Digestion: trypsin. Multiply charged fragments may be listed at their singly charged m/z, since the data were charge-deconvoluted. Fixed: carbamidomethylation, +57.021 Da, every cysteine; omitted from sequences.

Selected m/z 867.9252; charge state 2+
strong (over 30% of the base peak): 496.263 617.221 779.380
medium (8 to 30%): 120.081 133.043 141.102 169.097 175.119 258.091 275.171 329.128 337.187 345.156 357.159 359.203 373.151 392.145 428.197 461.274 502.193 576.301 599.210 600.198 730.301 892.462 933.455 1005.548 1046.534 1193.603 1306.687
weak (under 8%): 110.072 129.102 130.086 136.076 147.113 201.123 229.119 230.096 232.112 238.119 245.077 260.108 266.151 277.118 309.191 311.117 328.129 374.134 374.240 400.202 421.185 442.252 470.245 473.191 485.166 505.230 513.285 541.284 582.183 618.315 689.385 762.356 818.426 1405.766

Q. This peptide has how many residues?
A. 15 residues.

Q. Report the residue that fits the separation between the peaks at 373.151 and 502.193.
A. Gap 129.042: glutamate (E), residue mass 129.043.

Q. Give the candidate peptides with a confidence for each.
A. (-17.03)-QNFEDLLIPADHPSR (prob. 0.99)

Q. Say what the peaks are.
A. H immonium 110.072 | F immonium 120.081 | internal-PA-CO 141.102 | internal-PA 169.097 | y1 175.119 | internal-DL-CO 201.123 | internal-DL 229.119 | internal-ED 245.077 | internal-FE 277.118 | a3 345.156 | y3 359.203 | b3 373.151 | internal-FED-H2O 374.134 | internal-FED 392.145 | internal-PADH 421.185 | b4-NH3 485.166 | y4 496.263 | b4 502.193 | internal-FEDL 505.230 | b5-H2O 599.210 | b5-NH3 600.198 | b5 617.221 | b6 730.301 | y7-NH3 762.356 | y7 779.380 | y8 892.462 | y9 1005.548

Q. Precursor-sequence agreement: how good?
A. The calculated m/z equals 867.9259; accordingly, the error equals -0.8 ppm.

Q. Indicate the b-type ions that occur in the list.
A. b3, b4, b5 and b6.

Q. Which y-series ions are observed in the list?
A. y1, y3, y4, y7, y8 and y9.

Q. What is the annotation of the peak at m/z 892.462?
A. The peak at m/z 892.462 is the ion y8, which here means the last 8 residues (IPADHPSR), charge 1+.